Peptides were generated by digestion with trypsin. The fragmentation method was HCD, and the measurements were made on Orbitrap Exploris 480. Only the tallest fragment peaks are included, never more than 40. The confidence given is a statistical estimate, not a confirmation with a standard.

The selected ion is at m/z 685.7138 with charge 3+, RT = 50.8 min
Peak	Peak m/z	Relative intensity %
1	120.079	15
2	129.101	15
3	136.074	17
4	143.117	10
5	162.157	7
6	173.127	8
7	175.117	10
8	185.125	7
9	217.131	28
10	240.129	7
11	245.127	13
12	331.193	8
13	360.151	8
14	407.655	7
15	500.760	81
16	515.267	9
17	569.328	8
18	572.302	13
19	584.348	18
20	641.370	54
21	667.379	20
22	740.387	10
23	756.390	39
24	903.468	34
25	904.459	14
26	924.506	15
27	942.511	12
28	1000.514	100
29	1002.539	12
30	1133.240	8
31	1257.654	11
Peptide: IGTSAALAISGIPFDGPIGAAR
Estimated confidence: 0.90
Other possibilities: n/a
Elemental formula: C92H151N25O28; Calculated mass: 2054.1160 Da; Share of listed intensity explained: 76%; Bond coverage: 8 of 21; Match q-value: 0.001; Neutral mass: 2054.120 Da; Cleavage: one end was not made by the enzyme; Order not fixed by the main ion series: I1-I9, S10-G11, P17-A21
Explained peaks:
175.117: y1+
584.348: y6+
641.370: y7+
756.390: y8+
903.468: y9+
1000.514: y10+
500.760: y10++
1257.654: y13+
942.511: b11+
667.379: b8-H2O+
924.506: b11-H2O+
143.117: a2+
217.131: int(PF-CO)
245.127: int(PF)
360.151: int(PFD)
120.079: Imm-F